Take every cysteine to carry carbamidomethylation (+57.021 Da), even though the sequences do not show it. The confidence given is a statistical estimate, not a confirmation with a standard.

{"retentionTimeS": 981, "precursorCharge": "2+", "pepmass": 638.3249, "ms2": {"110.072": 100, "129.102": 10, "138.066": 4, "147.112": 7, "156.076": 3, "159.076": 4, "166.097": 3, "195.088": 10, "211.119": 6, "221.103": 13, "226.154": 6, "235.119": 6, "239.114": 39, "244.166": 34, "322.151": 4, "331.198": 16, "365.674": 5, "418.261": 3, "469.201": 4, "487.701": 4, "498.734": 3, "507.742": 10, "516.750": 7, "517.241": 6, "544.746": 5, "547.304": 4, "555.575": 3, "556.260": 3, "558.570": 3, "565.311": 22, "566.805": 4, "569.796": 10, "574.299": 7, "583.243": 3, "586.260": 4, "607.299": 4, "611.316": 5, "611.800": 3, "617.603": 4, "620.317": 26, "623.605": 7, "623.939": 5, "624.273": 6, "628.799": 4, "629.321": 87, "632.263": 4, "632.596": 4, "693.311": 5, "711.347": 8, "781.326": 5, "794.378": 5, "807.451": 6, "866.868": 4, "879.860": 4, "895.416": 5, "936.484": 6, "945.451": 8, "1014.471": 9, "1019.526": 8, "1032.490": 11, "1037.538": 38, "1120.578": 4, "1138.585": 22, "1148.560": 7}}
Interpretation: HTTENKPHSPK
Reliability: 99%
Formula: C54H86N18O18
Calculated mass: 1274.6367 Da
Matched intensity: 74%
Precursor neutral mass: 1274.635 Da
Order taken from the database: P7-H8
Peak annotations:
| m/z | ion |
|---|---|
| 110.072 | imm(H) |
| 129.102 | y1-H2O |
| 147.112 | y1 |
| 211.119 | a2 |
| 221.103 | b2-H2O |
| 226.154 | y2-H2O |
| 235.119 | int(PH) |
| 239.114 | b2 |
| 244.166 | y2 |
| 322.151 | b3-H2O |
| 331.198 | y3 |
| 469.201 | b4 |
| 507.742 | b9-H2O^2 |
| 516.750 | b9^2 |
| 547.304 | y5-H2O |
| 556.260 | b10-H2O^2 |
| 565.311 | y5 |
| 569.796 | y10^2 |
| 583.243 | b5 |
| 629.321 | precursor-H2O^2 |
| 711.347 | b6 |
| 807.451 | y7 |
| 936.484 | y8 |
| 945.451 | b8 |
| 1014.471 | b9-H2O |
| 1019.526 | y9-H2O |
| 1032.490 | b9 |
| 1037.538 | y9 |
| 1120.578 | y10-H2O |
| 1138.585 | y10 |

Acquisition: Origin (species): Homo sapiens. Sample conditions: material: cells; extract: anti-Flag immunoprecipitation. The sample was digested using trypsin. How were the spectra acquired? On Q Exactive HF, using HCD.